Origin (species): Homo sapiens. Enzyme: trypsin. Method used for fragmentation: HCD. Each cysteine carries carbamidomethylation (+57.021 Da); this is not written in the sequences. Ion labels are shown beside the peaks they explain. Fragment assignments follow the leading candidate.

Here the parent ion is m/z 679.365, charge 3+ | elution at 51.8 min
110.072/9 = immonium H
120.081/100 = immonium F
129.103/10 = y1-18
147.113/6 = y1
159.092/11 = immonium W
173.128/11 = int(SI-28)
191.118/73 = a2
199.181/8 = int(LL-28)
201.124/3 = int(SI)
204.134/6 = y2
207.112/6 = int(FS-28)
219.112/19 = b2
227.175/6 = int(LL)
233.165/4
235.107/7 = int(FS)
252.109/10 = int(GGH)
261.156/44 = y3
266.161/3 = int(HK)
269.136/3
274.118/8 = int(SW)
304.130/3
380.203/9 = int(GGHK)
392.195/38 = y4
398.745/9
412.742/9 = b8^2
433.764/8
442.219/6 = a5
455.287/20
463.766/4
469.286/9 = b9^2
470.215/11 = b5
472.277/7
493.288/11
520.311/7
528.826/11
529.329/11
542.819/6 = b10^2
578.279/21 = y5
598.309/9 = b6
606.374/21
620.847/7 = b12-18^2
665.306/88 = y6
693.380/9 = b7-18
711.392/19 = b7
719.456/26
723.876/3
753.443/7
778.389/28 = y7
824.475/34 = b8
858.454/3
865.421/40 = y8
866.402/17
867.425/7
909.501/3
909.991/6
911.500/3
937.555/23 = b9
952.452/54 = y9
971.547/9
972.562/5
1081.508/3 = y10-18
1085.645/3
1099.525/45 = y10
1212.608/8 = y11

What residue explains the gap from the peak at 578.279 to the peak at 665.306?
They sit 87.027 apart, and that matches serine (S) (residue mass 87.032).

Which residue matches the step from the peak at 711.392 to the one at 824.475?
The gap comes to 113.083. The residue that fits is leucine or isoleucine (L/I), residue mass 113.084.

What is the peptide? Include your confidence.
AFGGHKLLIFSSISWMGGK
How sure: confident

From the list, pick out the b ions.
b2, b5, b6, b7, b8, b9 and b10.

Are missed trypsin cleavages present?
n = 1; after K6.